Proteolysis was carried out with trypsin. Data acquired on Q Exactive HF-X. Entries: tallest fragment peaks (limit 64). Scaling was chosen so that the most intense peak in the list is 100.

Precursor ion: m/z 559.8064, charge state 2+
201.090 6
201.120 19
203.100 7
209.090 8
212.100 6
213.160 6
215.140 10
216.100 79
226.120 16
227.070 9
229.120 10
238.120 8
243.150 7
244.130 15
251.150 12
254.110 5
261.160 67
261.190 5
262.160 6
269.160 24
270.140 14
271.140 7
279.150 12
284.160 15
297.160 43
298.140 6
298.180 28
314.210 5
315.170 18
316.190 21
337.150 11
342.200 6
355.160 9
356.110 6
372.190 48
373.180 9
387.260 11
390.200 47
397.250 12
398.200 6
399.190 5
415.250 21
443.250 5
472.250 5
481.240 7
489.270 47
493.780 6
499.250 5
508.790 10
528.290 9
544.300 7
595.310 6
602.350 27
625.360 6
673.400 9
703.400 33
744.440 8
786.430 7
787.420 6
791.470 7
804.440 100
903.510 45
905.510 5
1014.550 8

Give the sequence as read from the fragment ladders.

The precursor's neutral mass is 1117.598 Da, given m/z 559.8064 and charge 2+.

For the y series, read from the C-terminus and start from water plus a proton (19.018):
y2 261.160: +242.142 = a gap consistent with E + L/I, or K + N
y3 390.200: +129.040 = E
y4 489.270: +99.070 = V
y5 602.350: +113.080 = L/I
y6 703.400: +101.050 = T
y7 804.440: +101.040 = T
y8 903.510: +99.070 = V
Step from the last y ion to MH+: 215.10 = a gap consistent with N + T, or Q + S

Reading the b ions from the N-terminus, with a proton (1.007) as the start:
b2 216.100: +215.093 = a gap consistent with N + T, or Q + S
b3 315.170: +99.070 = V

What the steps support is (215.093 Da)VTTLVE(242.142 Da); they leave the rest open. Each L may be isoleucine.

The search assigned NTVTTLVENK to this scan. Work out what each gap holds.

Gap 215.093 -> NT (215.091)
Gap 242.142 -> NK (242.138)
The whole peptide comes to 1117.598 Da, against 1117.598 measured.

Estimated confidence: 99%
Assignments:
* 213.160 = internal LV
* 215.140 = internal TL
* 216.100 = b2
* 229.120 = internal VE
* 244.130 = y2-NH3
* 261.160 = y2
* 297.160 = b3-H2O
* 298.140 = b3-NH3
* 298.180 = internal TTL-H2O
* 314.210 = internal TLV
* 315.170 = b3
* 316.190 = internal TTL
* 372.190 = y3-H2O
* 390.200 = y3
* 398.200 = b4-H2O
* 399.190 = b4-NH3
* 443.250 = y8-H2O++
* 489.270 = y4
* 493.780 = y9-H2O++
* 499.250 = b5-H2O
* 602.350 = y5
* 703.400 = y6
* 786.430 = y7-H2O
* 787.420 = y7-NH3
* 804.440 = y7
* 903.510 = y8